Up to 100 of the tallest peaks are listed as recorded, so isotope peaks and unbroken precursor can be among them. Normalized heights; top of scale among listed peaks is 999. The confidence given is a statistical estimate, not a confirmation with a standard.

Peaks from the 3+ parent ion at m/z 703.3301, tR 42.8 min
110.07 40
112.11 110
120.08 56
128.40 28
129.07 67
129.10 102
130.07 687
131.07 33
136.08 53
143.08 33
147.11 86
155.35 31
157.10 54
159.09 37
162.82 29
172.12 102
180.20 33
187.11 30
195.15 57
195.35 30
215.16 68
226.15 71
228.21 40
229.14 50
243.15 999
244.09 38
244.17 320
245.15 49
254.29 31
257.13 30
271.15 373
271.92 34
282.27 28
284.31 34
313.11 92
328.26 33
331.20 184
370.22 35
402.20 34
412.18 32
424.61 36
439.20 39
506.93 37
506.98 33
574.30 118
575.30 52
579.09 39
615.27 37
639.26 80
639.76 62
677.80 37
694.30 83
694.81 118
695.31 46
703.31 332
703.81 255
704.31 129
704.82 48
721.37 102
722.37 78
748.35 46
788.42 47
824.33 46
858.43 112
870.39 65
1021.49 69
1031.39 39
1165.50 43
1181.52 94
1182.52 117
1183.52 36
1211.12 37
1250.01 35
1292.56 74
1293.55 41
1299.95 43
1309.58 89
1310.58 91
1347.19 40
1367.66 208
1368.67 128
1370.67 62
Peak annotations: 147.11: y1 +K, 244.17: y2 +P, 331.20: y3 +S, 574.30: y5 +GW, 721.37: y6 +F, 858.43: y7 +H, 1021.49: y8 +Y, 1181.52: y9 +C[+57.0215], 1309.58: y10 +Q, 748.35: y12^2 +SV, 271.15: b2 +[+26.0157]-IM, 370.22: b3 +V, 129.10: y1-H2O, 226.15: y2-H2O, 157.10: y3-H2O^2, 1292.56: y10-NH3, 112.11: a1, 243.15: a2, 129.07: internal GA, 187.11: internal SV, 244.09: internal GAD, 110.07: imm(H), 120.08: imm(F), 136.08: imm(Y), 159.09: imm(W), 575.30: y5+i, 722.37: y6+i, 1182.52: y9+i, 1183.52: y9+2i, 1293.55: y10-NH3+i, 1310.58: y10+i
Peptide matches:
1. [+26.0157]-IMVGADSVQC[+57.0215]YHFGWSPK	strong
Modifications: an acetaldehyde adduct on the N-terminus and carbamidomethylation on C10
Cleavages seen: 12 of 17
Stretches of unproven order: I1-M2, G4-D6, S7-V8, G14-W15

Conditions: Protein digestion was performed with trypsin. Instrument = Q Exactive.